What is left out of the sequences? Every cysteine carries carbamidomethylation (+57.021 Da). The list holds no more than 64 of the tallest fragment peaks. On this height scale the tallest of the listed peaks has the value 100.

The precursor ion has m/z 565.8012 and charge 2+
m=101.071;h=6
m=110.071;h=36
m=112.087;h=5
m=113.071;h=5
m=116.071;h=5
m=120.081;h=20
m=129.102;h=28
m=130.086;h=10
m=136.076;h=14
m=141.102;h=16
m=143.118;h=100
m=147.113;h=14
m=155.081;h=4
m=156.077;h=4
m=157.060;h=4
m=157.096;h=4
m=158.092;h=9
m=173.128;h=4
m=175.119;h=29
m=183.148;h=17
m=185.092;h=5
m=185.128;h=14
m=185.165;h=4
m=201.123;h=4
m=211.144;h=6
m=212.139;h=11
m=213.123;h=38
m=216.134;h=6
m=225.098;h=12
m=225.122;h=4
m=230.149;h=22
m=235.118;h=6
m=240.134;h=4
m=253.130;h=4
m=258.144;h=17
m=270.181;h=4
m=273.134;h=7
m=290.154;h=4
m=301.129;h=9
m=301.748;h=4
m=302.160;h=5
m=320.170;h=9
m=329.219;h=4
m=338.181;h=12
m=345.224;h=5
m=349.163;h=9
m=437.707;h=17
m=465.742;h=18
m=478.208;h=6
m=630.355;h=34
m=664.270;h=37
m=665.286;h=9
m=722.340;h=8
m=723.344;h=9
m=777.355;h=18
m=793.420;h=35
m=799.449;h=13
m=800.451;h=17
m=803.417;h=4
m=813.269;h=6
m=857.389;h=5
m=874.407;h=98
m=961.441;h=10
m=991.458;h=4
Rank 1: LSHYGVELGR
ID confidence: secure
Modified residues: none
Molecular formula: C50H79N15O15
Calculated monoisotopic mass: 1129.5880 Da
Cleavages seen: 5 of 9
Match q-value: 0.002
Protein's organism: Arabidopsis thaliana
Termini: one end was not made by the enzyme
Stretches of unproven order: L1-S2, G5-E7, L8-G9
Peak identities: 110.071: immonium H, 793.420: y7, 630.355: y6, 175.119: y1, 465.742: y8 2+, 136.076: immonium Y, 338.181: b3, 158.092: y1-NH3, 320.170: b3-H2O, 112.087: immonium R-NH3, 345.224: y3, 173.128: a2, 201.123: b2

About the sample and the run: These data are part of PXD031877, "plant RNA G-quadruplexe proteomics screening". Source organism: Arabidopsis thaliana. Experimental condition: material: 7-day-old seedling lysate. The proteins underwent trypsin digestion. Instrument = Q Exactive HF-X.